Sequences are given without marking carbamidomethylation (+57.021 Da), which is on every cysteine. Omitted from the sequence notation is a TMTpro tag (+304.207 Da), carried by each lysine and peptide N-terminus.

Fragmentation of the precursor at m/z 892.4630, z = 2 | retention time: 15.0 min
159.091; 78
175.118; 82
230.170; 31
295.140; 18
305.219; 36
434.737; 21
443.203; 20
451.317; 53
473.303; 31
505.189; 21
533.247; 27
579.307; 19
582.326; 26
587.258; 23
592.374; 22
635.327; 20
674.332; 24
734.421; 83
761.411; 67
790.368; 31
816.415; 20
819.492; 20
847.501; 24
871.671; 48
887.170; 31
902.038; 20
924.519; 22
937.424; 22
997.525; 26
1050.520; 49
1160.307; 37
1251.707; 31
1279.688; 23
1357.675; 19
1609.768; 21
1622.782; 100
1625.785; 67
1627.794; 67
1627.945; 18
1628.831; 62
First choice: PAFNLFWAGWDR - firm
PTMs: only the fixed ones; Formula: C81[13C]7H119N19[15N]2O19; Precursor error: -2.9 ppm; Bond coverage: 6 of 11; Precursor neutral mass: 1782.911 Da; Residues whose order the peaks leave open: P1-A2, F3-N4, W7-A8, G9-D11
Assignments:
* 159.091 = imm W
* 175.118 = y1
* 473.303 = b2
* 533.247 = y4
* 587.258 = y5-NH3
* 592.374 = a3
* 734.421 = b4
* 790.368 = y6
* 847.501 = b5
* 937.424 = y7
* 1050.520 = y8
* 1251.707 = b8

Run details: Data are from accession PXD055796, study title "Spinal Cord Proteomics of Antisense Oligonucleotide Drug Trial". The sample originates from Homo sapiens. enzyme=trypsin. Instrument = Orbitrap Astral; fragmentation = HCD.